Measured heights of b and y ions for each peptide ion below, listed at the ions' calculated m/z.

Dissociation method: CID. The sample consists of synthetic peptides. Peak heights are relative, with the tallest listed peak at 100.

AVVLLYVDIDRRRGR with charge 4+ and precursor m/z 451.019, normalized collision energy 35
130.085 / 0.01 (y3+++)
171.113 / 3.10 (b2)
175.119 / 0.34 (y1)
182.119 / 0.02 (y4+++)
232.140 / 0.03 (y2)
234.153 / 0.49 (y5+++)
270.181 / 1.20 (b3)
272.495 / 0.19 (y6+++)
310.190 / 0.76 (y7+++)
350.726 / 0.65 (y5++)
381.555 / 0.19 (y9+++)
383.265 / 0.66 (b4)
388.242 / 0.12 (y3)
435.909 / 12.54 (y10+++)
464.781 / 0.42 (y7++)
471.945 / 0.17 (b12+++)
496.349 / 0.44 (b5)
522.294 / 0.36 (y8++)
523.979 / 0.56 (b13+++)
544.343 / 100.00 (y4)
571.829 / 0.47 (y9++)
577.344 / 2.34 (y14+++)
629.364 / 0.04 (b11++)
653.360 / 0.07 (y10++)
659.413 / 0.08 (b6)
700.444 / 0.11 (y5)
707.414 / 0.04 (b12++)
709.902 / 0.11 (y11++)
758.481 / 0.04 (b7)
766.444 / 0.02 (y12++)
785.465 / 0.01 (b13++)
815.471 / 0.01 (y6)
865.513 / 0.01 (y14++)
873.508 / 0.11 (b8)
986.592 / 0.02 (b9)
1043.582 / 0.01 (y8)
1101.619 / 0.04 (b10)

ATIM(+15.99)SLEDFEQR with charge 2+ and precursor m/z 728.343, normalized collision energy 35
286.176 / 4.39 (b3)
303.178 / 17.10 (y2)
412.183 / 1.07 (y6++)
432.220 / 28.61 (y3)
433.212 / 17.13 (b4)
512.241 / 1.79 (y8++)
520.244 / 5.34 (b5)
579.289 / 30.69 (y4)
585.758 / 29.69 (y9++)
633.328 / 28.34 (b6)
642.300 / 45.26 (y10++)
692.824 / 7.97 (y11++)
694.315 / 61.28 (y5)
762.370 / 13.22 (b7)
823.358 / 100.00 (y6)
877.397 / 14.50 (b8)
936.442 / 26.68 (y7)
1023.474 / 69.63 (y8)
1024.466 / 42.72 (b9)
1153.508 / 13.21 (b10)
1170.510 / 29.88 (y9)
1281.567 / 9.72 (b11)
1283.594 / 3.06 (y10)
1384.641 / 0.19 (y11)

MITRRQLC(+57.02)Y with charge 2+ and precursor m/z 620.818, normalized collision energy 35
182.081 / 10.23 (y1)
245.132 / 27.20 (b2)
329.694 / 34.69 (b5++)
342.112 / 100.00 (y2)
346.180 / 12.18 (b3)
370.181 / 0.98 (y5++)
393.724 / 63.62 (b6++)
448.232 / 19.76 (y6++)
450.266 / 82.71 (b7++)
455.196 / 7.71 (y3)
498.756 / 38.72 (y7++)
502.281 / 39.43 (b4)
555.298 / 15.75 (y8++)
583.254 / 14.64 (y4)
658.382 / 39.28 (b5)
739.356 / 60.25 (y5)
786.440 / 3.38 (b6)
895.457 / 3.97 (y6)
899.524 / 0.97 (b7)
996.504 / 5.15 (y7)
1059.555 / 1.75 (b8)
1109.588 / 0.72 (y8)

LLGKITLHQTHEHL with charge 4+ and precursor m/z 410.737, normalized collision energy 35
132.102 / 0.42 (y1)
135.084 / 0.01 (y2++)
179.092 / 0.10 (y4+++)
206.650 / 0.03 (b4++)
227.175 / 3.82 (b2)
255.461 / 0.18 (y6+++)
263.192 / 0.14 (b5++)
268.135 / 0.24 (y4++)
269.161 / 0.47 (y2)
284.197 / 0.06 (b3)
301.147 / 0.59 (y7+++)
313.715 / 0.34 (b6++)
318.659 / 0.19 (y5++)
335.547 / 0.20 (b9+++)
338.842 / 0.26 (y8+++)
369.229 / 0.22 (b10+++)
370.257 / 0.28 (b7++)
372.525 / 1.30 (y9+++)
382.688 / 2.62 (y6++)
398.203 / 0.88 (y3)
414.915 / 0.04 (b11+++)
438.787 / 0.36 (b8++)
451.217 / 3.34 (y7++)
452.918 / 1.01 (y11+++)
457.930 / 0.40 (b12+++)
471.925 / 100.00 (y12+++)
503.616 / 4.79 (b13+++)
507.759 / 1.30 (y8++)
509.619 / 61.08 (y13+++)
535.262 / 0.49 (y4)
553.340 / 0.08 (b10++)
558.283 / 5.23 (y9++)
614.825 / 9.25 (y10++)
626.424 / 0.36 (b6)
636.310 / 0.79 (y5)
678.873 / 0.19 (y11++)
686.391 / 0.58 (b12++)
707.383 / 1.21 (y12++)
739.508 / 0.22 (b7)
764.369 / 0.42 (y6)
876.567 / 0.03 (b8)
901.427 / 0.07 (y7)
1014.512 / 0.03 (y8)

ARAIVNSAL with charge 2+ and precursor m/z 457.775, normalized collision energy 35
132.102 / 3.84 (y1)
203.139 / 5.34 (y2)
228.146 / 1.01 (b2)
256.171 / 0.13 (b5++)
290.171 / 4.13 (y3)
299.183 / 0.53 (b3)
313.193 / 0.31 (b6++)
356.709 / 9.88 (b7++)
392.227 / 100.00 (b8++)
404.214 / 7.58 (y4)
412.267 / 7.44 (b4)
422.256 / 0.08 (y8++)
503.282 / 5.21 (y5)
511.335 / 14.36 (b5)
616.366 / 0.37 (y6)
625.378 / 9.89 (b6)
687.404 / 1.17 (y7)
712.410 / 13.72 (b7)
783.447 / 45.92 (b8)
843.505 / 0.03 (y8)

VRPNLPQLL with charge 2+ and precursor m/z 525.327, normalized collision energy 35
234.140 / 0.02 (b4++)
245.186 / 6.48 (y2)
256.177 / 6.83 (b2)
290.682 / 0.06 (b5++)
339.208 / 1.38 (b6++)
353.230 / 0.09 (b3)
373.245 / 0.48 (y3)
403.238 / 10.52 (b7++)
459.780 / 100.00 (b8++)
467.272 / 4.34 (b4)
470.297 / 34.23 (y4)
475.793 / 0.47 (y8++)
580.357 / 35.38 (b5)
583.381 / 1.12 (y5)
677.409 / 0.69 (b6)
697.424 / 0.10 (y6)
794.477 / 13.01 (y7)
805.468 / 15.80 (b7)
918.552 / 3.01 (b8)
950.578 / 0.04 (y8)

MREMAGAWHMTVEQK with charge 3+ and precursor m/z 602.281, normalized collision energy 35
209.099 / 0.28 (b3++)
252.145 / 0.40 (y4++)
275.171 / 8.93 (y2)
288.149 / 1.38 (b2)
310.138 / 0.32 (b5++)
368.189 / 1.10 (y6++)
374.167 / 0.43 (b7++)
404.214 / 2.33 (y3)
417.191 / 1.15 (b3)
436.718 / 23.74 (y7++)
467.207 / 3.46 (b8++)
503.282 / 6.74 (y4)
529.758 / 6.99 (y8++)
535.737 / 52.44 (b9++)
548.232 / 5.97 (b4)
565.277 / 3.63 (y9++)
593.787 / 11.54 (y10++)
619.269 / 5.97 (b5)
629.306 / 4.43 (y11++)
651.781 / 15.17 (b11++)
676.291 / 3.41 (b6)
694.826 / 1.66 (y12++)
701.315 / 15.53 (b12++)
735.371 / 42.72 (y6)
747.328 / 22.69 (b7)
759.347 / 2.63 (y13++)
765.836 / 100.00 (b13++)
829.865 / 38.11 (b14++)
837.398 / 1.52 (y14++)
872.429 / 15.26 (y7)
933.407 / 34.89 (b8)
1058.509 / 1.83 (y8)
1070.466 / 3.92 (b9)
1129.546 / 0.12 (y9)
1201.506 / 1.31 (b10)
1257.604 / 0.07 (y11)
1302.554 / 0.77 (b11)

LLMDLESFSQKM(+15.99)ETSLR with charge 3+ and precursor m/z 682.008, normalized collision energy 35
227.175 / 3.79 (b2)
288.203 / 0.07 (y2)
303.166 / 0.05 (y5++)
358.216 / 0.44 (b3)
375.235 / 0.37 (y3)
376.684 / 0.42 (y6++)
440.731 / 1.11 (y7++)
473.243 / 1.67 (b4)
476.283 / 1.21 (y4)
504.761 / 0.42 (y8++)
548.277 / 1.74 (y9++)
586.327 / 2.13 (b5)
605.325 / 1.06 (y5)
621.811 / 2.20 (y10++)
665.327 / 6.70 (y11++)
715.370 / 1.32 (b6)
720.349 / 1.35 (b12++)
729.848 / 8.61 (y12++)
752.361 / 0.94 (y6)
784.870 / 0.93 (b13++)
786.390 / 7.41 (y13++)
802.401 / 0.58 (b7)
835.394 / 1.22 (b14++)
843.904 / 19.92 (y14++)
878.910 / 0.56 (b15++)
880.456 / 0.19 (y7)
909.424 / 100.00 (y15++)
935.452 / 0.33 (b16++)
949.470 / 0.81 (b8)
965.966 / 6.93 (y16++)
1008.514 / 0.10 (y8)
1036.502 / 0.14 (b9)
1095.546 / 0.17 (y9)
1164.561 / 0.26 (b10)
1242.615 / 0.02 (y10)
1292.656 / 0.13 (b11)
1329.647 / 0.04 (y11)
1756.813 / 0.03 (b15)

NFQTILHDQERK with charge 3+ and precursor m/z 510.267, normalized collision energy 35
147.113 / 0.24 (y1)
152.111 / 0.31 (y2++)
262.119 / 13.59 (b2)
280.661 / 2.23 (y4++)
303.214 / 4.27 (y2)
338.175 / 1.33 (y5++)
390.177 / 6.62 (b3)
406.704 / 6.43 (y6++)
427.730 / 0.97 (b7++)
432.257 / 1.20 (y3)
463.246 / 11.64 (y7++)
485.243 / 3.49 (b8++)
491.225 / 1.54 (b4)
519.788 / 3.92 (y8++)
549.272 / 0.51 (b9++)
560.315 / 2.53 (y4)
570.312 / 58.79 (y9++)
604.309 / 0.70 (b5)
613.794 / 1.39 (b10++)
634.341 / 100.00 (y10++)
675.342 / 1.42 (y5)
691.844 / 1.59 (b11++)
717.393 / 0.55 (b6)
812.401 / 0.70 (y6)
854.452 / 0.56 (b7)
925.485 / 0.42 (y7)
969.479 / 1.78 (b8)
1139.617 / 0.05 (y9)